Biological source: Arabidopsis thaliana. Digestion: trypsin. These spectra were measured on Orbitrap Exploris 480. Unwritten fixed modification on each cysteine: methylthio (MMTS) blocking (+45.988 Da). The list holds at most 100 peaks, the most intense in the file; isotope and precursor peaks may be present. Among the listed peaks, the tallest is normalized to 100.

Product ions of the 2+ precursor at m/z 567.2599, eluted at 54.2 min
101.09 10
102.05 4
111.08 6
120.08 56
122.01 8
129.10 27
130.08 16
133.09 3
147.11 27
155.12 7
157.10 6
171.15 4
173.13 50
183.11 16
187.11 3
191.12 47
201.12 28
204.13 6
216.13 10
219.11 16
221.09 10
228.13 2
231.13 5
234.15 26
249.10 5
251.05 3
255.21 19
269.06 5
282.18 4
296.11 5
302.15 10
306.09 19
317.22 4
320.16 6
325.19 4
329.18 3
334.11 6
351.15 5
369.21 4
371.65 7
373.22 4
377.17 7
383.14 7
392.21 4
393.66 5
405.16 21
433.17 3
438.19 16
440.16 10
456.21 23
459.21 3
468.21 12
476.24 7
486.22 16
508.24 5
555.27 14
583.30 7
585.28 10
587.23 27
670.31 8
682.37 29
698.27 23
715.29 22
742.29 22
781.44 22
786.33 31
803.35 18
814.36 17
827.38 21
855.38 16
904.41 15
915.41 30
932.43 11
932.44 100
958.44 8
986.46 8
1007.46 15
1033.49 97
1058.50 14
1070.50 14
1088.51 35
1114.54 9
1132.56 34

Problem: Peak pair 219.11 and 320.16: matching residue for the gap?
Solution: The gap is 101.05, which matches threonine (T), residue mass 101.05.

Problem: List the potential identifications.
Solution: AFTVQFGSCK
Confidence in the match: 0.99

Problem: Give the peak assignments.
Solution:
Imm-F 120.08
y1-H2O 129.10
y1-NH3 130.08
y1 147.11
a2 191.12
b2 219.11
y2 296.11
b3-H2O 302.15
b3 320.16
internal TVQ 329.18
y3 383.14
y4 440.16
y5 587.23
y6-NH3 698.27
y6 715.29
y7 814.36
y8 915.41

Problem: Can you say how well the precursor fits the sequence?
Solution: Calculated m/z: 567.2595; error: +0.6 ppm.